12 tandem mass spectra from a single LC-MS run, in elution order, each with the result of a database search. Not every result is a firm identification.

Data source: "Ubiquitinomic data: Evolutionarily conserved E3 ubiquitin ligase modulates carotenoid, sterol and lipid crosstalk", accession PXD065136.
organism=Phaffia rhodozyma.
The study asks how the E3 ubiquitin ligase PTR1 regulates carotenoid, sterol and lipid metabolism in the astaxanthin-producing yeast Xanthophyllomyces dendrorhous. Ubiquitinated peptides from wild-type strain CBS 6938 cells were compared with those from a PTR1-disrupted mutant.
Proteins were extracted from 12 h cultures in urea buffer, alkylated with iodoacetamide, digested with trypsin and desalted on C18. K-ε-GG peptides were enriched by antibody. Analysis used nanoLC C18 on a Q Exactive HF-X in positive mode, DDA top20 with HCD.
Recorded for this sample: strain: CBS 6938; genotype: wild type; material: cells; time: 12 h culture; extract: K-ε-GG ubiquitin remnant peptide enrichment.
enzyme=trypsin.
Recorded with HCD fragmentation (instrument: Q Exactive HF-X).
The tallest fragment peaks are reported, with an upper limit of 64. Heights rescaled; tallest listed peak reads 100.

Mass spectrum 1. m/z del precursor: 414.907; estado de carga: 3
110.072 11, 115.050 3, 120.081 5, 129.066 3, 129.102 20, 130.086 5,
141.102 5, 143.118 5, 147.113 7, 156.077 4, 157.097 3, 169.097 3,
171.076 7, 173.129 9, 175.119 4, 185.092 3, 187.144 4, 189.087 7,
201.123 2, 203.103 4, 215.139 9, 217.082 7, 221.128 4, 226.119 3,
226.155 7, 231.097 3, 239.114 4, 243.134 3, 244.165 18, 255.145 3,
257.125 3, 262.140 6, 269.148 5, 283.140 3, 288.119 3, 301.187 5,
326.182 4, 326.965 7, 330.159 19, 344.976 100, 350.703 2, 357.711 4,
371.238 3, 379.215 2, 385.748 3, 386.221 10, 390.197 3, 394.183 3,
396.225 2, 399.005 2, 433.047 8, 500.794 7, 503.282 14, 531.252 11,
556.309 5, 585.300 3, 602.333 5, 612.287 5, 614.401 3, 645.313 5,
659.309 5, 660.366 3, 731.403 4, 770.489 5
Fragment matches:
mz,ion
147.11,y1 +K
244.17,y2 +P
614.40,y4 +K(gg)K
770.49,y6 +GV
385.75,y6++
500.79,y8++ +TE
243.13,b2 +LE
129.10,y1-H2O
130.09,y1-NH3
226.16,y2-H2O
556.31,y9-H2O++
215.14,a2
Call: LETEGVK(gg)KPK
Certainty: low
Other possibilities: LETEGVKK(gg)PK, low
Too few site-determining ions to place the modification firmly.

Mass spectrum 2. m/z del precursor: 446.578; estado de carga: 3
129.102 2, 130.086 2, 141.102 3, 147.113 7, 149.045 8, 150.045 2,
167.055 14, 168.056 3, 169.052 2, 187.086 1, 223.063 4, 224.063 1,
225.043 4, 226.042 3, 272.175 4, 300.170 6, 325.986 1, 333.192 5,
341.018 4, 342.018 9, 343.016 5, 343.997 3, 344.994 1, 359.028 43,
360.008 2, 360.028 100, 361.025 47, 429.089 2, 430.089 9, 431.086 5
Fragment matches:
mz,ion
147.11,y1 +K
129.10,y1-H2O
130.09,y1-NH3
Call: QQEEIAHIK(gg)K
Certainty: low
Other possibilities: QQEEIAHIKK(gg), very low
Too few site-determining ions to place the modification firmly.

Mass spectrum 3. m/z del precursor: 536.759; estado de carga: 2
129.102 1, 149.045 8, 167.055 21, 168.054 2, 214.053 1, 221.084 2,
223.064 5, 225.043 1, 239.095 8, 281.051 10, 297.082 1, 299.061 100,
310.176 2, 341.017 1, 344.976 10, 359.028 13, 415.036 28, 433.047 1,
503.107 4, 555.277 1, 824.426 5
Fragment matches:
mz,ion
824.43,y8
Call: TM(ox)GGYSTAIR
Certainty: low

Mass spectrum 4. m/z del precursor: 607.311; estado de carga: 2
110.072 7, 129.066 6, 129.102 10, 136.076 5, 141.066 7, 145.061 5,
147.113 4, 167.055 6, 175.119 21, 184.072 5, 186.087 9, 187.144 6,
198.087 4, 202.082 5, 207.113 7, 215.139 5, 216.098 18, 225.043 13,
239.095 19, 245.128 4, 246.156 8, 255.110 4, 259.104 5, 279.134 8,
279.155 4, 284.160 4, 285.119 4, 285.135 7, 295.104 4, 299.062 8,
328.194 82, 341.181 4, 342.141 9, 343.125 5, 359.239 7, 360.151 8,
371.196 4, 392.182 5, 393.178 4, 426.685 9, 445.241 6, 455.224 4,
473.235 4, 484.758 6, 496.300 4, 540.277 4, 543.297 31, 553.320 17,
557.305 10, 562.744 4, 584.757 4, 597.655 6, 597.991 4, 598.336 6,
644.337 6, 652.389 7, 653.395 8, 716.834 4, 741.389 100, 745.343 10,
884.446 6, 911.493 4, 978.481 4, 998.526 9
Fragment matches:
mz,ion
175.12,y1 +R
557.31,y5
644.34,y6 +S
741.39,y7 +P
371.20,y7++
911.49,y9 +GL
998.53,y10 +S
216.10,b2 +TN
360.15,b4 +SG
473.24,b5 +L
540.28,y5-NH3
198.09,b2-H2O
285.12,b3-H2O
342.14,b4-H2O
343.13,b4-NH3
455.22,b5-H2O
445.24,a5
259.10,int(NSG)
Call: TNSGLPSPPSTR
Certainty: high
PTMs: none
Elemental formula: C50H84N16O19

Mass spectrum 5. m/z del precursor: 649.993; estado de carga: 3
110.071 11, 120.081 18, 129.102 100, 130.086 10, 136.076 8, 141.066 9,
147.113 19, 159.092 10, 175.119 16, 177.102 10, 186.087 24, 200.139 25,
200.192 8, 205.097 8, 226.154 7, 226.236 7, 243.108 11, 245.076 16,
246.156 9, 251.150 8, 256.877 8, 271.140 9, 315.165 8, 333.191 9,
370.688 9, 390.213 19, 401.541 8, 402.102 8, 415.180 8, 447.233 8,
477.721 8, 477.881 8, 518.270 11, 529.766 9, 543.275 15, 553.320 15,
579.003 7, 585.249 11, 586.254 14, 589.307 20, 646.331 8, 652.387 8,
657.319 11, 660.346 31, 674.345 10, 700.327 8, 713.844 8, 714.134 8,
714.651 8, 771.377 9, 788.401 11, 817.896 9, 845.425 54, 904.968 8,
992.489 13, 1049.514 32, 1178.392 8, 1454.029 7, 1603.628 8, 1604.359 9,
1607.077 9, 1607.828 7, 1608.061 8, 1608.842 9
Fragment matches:
mz,ion
147.11,y1 +K
333.19,y2 +W
390.21,y3 +G
518.27,y4 +Q
589.31,y5 +A
660.35,y6 +A
788.40,y7 +Q
845.43,y8 +G
992.49,y9 +F
1049.51,y10 +G
646.33,y11++ +K(gg)
200.14,b2 +AK
315.17,b3 +D
543.28,b5 +EV
657.32,b6 +N
129.10,y1-H2O
130.09,y1-NH3
771.38,y7-NH3
271.14,int(QAA)
447.23,int(K(gg)GF)
120.08,imm(F)
159.09,imm(W)
Call: AKDEVNK(gg)GFGQAAQGWK
Certainty: high
PTMs: a diglycine remnant of ubiquitin on K7
Elemental formula: C85H130N26O27

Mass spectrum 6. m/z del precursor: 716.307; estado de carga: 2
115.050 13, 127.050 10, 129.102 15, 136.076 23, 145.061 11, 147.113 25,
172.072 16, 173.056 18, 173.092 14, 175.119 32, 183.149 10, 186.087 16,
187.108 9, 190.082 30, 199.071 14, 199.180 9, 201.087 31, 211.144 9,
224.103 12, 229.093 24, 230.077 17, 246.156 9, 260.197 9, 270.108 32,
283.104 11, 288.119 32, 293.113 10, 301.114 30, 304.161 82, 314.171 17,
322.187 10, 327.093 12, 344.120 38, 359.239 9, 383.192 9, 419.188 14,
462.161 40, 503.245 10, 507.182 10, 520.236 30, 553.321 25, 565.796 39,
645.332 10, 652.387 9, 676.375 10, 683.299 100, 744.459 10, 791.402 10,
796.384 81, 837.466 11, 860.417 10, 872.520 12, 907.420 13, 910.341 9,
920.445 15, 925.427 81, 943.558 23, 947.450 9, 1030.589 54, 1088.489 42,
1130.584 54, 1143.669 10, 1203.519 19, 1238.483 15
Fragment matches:
mz,ion
175.12,y1 +R
304.16,y2 +E
419.19,y3 +D
520.24,y4 +T
683.30,y5 +Y
796.38,y6 +I
925.43,y7 +E
1088.49,y8 +Y
1203.52,y9 +D
115.05,b2 +GG
229.09,b3 +N
344.12,b4 +D
507.18,b5 +Y
907.42,y7-H2O
327.09,b4-NH3
172.07,int(GN)
230.08,int(ND)
293.11,int(YE)
136.08,imm(Y)
Call: GGNDYEIYTDER
Certainty: high
PTMs: none
Elemental formula: C60H86N16O25

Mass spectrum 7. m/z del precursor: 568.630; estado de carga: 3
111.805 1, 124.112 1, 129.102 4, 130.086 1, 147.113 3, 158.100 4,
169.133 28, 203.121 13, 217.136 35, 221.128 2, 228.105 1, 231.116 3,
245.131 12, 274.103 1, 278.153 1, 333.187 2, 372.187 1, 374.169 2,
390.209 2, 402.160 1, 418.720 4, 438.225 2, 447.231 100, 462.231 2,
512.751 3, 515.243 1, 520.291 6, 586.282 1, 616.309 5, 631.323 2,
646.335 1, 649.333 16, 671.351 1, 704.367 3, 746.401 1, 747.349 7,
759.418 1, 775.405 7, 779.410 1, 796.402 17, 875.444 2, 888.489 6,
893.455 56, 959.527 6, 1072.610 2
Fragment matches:
mz,ion
333.19,y3 +TGR
462.23,y4 +E
704.37,y5 +K(gg)
775.41,y6 +A
888.49,y7 +I
959.53,y8 +A
1072.61,y9 +L
231.12,b2 +MV
203.12,a2
Call: MVTGDQLAIAK(gg)ETGR
Certainty: fairly high
PTMs: a diglycine remnant of ubiquitin on K11
Elemental formula: C70H122N22O25S

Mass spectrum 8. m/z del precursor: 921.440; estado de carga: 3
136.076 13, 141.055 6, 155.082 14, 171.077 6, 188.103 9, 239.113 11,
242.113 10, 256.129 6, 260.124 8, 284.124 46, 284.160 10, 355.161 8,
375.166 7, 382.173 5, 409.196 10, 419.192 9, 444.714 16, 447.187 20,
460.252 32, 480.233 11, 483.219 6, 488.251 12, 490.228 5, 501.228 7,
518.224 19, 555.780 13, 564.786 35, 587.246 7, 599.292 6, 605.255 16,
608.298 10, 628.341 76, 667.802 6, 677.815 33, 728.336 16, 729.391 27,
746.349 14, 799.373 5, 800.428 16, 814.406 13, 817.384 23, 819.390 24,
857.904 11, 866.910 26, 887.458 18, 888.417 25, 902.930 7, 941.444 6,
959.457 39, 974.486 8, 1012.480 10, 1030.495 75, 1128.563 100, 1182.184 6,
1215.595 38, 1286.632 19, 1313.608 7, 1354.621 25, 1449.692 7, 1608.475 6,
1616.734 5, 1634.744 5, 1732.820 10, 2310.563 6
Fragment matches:
mz,ion
460.25,y4
628.34,y6 +PA
729.39,y7 +T
800.43,y8 +A
887.46,y9 +S
974.49,y10 +S
1128.56,y12 +PG
564.79,y12++
1215.60,y13 +S
608.30,y13++
1286.63,y14 +A
1449.69,y15 +Y
1732.82,y18 +PGE
866.91,y18++
239.11,b2 +TH
746.35,b7
817.38,b8 +A
409.20,b8++
888.42,b9 +A
444.71,b9++
959.46,b10 +A
480.23,b10++
1030.50,b11 +A
1313.61,b14 +PGE
1634.74,b17 +YAS
555.78,y12-H2O++
599.29,y13-H2O++
857.90,y18-H2O++
728.34,b7-H2O
799.37,b8-H2O
941.44,b10-H2O
1012.48,b11-H2O
1616.73,b17-H2O
155.08,int(PG)
242.11,int(SPG)
256.13,int(ASP)
260.12,int(SAT)
284.12,int(PGE)
355.16,int(APGE)
419.19,int(YASP)
447.19,int(PGEY)
501.23,int(PGSSAT)
518.22,int(PGEYA)
605.26,int(PGEYAS)
136.08,imm(Y)
Call: THFSSSVAAAAPGEYASPGSSATPAPTSR
Certainty: high
PTMs: none
Elemental formula: C118H180N34O43

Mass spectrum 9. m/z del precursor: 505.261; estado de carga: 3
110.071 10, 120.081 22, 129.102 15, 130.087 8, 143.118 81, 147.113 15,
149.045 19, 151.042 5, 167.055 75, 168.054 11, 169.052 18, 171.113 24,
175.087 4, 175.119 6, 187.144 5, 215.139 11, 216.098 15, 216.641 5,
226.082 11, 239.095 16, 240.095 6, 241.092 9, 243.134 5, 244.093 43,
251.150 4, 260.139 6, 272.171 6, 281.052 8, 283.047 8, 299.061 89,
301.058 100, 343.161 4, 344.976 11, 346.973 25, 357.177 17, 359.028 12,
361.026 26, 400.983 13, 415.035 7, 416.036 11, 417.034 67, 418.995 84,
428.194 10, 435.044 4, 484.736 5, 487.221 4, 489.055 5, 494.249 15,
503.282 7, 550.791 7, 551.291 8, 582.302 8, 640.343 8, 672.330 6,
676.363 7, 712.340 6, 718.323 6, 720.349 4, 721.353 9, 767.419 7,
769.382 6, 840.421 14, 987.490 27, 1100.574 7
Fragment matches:
mz,ion
147.11,y1 +K
503.28,y4 +NIE
640.34,y5 +H
769.38,y6 +E
840.42,y7 +A
987.49,y8 +F
494.25,y8++
1100.57,y9 +I
550.79,y9++
672.33,y11++ +NE
171.11,b2 +AV
129.10,y1-H2O
130.09,y1-NH3
143.12,a2
343.16,int(VNE)
357.18,int(NEI)
110.07,imm(H)
120.08,imm(F)
551.29,y9++ isotope
Call: AVNEIFAEHNIEK
Certainty: high
PTMs: none
Elemental formula: C67H104N18O22

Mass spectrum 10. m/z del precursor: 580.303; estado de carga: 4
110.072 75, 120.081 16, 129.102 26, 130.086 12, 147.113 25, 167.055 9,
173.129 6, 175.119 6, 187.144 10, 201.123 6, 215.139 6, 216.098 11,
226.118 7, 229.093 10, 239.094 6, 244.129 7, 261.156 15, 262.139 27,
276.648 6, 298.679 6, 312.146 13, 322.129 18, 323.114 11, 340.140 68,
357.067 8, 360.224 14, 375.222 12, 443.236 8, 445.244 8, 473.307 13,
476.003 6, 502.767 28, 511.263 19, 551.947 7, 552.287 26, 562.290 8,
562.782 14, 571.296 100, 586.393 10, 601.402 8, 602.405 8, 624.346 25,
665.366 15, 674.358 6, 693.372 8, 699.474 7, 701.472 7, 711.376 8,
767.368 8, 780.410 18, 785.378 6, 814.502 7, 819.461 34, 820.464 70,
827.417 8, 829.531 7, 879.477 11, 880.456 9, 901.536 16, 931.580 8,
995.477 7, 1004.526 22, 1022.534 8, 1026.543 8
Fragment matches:
mz,ion
175.12,y1 +R
443.24,y4 +NGP
693.37,y6 +LH
780.41,y7 +S
879.48,y8 +V
1026.54,y9 +F
827.42,y15++
551.95,y15+++
552.29,b5
276.65,b5++
665.37,b6 +L
360.22,int(LFV)
110.07,imm(H)
120.08,imm(F)
Call: KTNAHLPSDSQLFVSLHNGPR
Certainty: fairly high
PTMs: none
Elemental formula: C101H160N32O31

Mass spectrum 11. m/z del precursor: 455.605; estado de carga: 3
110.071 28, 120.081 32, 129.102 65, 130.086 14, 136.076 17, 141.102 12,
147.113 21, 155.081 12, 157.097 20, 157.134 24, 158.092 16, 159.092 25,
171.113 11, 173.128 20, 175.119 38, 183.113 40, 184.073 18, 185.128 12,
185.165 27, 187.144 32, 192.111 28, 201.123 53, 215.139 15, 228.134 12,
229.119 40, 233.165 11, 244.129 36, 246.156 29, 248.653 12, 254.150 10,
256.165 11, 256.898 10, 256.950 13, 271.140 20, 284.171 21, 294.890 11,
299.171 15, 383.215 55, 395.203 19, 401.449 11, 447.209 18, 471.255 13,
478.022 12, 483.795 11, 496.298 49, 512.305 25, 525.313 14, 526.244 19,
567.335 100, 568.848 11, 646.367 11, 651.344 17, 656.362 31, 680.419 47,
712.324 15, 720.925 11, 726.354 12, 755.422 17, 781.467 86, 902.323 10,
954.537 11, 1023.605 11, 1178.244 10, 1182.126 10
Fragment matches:
mz,ion
175.12,y1 +R
246.16,y2 +A
383.22,y3 +H
192.11,y3++
496.30,y4 +L
248.65,y4++
567.34,y5 +A
284.17,y5++
680.42,y6 +I
781.47,y7 +T
1023.61,y8 +K(gg)
512.31,y8++
568.85,y9++ +L
229.12,b2 +LD
158.09,y1-NH3
201.12,a2
157.13,int(IA-CO)
185.13,int(IA)
187.14,int(TI-CO)
215.14,int(TI)
471.26,int(DLK(gg))
110.07,imm(H)
Call: LDLK(gg)TIALHAR
Certainty: high
PTMs: a diglycine remnant of ubiquitin on K4
Elemental formula: C60H105N19O17

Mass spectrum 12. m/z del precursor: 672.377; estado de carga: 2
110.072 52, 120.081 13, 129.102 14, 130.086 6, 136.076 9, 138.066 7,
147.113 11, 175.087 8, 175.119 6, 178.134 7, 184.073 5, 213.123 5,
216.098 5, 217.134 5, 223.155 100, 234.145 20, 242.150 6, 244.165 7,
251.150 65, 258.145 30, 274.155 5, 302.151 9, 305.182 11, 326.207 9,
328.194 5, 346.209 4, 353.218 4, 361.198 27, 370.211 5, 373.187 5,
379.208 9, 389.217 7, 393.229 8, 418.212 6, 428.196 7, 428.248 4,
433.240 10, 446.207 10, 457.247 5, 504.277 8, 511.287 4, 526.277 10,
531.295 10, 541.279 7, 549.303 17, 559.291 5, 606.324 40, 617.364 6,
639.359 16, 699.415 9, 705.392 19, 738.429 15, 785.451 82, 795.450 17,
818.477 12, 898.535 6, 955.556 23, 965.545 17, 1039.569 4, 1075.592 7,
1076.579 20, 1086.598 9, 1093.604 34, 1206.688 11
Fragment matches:
mz,ion
147.11,y1 +K
234.15,y2 +S
305.18,y3 +A
549.30,y5 +PF
606.32,y6 +G
705.39,y7 +V
818.48,y8 +L
965.55,y9 +F
1093.60,y10 +Q
1206.69,y11 +I
251.15,b2 +HI
379.21,b3 +Q
526.28,b4 +F
639.36,b5 +L
738.43,b6 +V
795.45,b7 +G
1039.57,b9 +PF
129.10,y1-H2O
130.09,y1-NH3
531.30,y5-H2O
1075.59,y10-H2O
1076.58,y10-NH3
361.20,b3-H2O
511.29,b9-H2O++
223.16,a2
242.15,int(IQ)
302.15,int(GPF)
373.19,int(GPFA)
389.22,int(IQF)
110.07,imm(H)
120.08,imm(F)
Call: HIQFLVGPFASK
Certainty: high
PTMs: none
Elemental formula: C65H98N16O15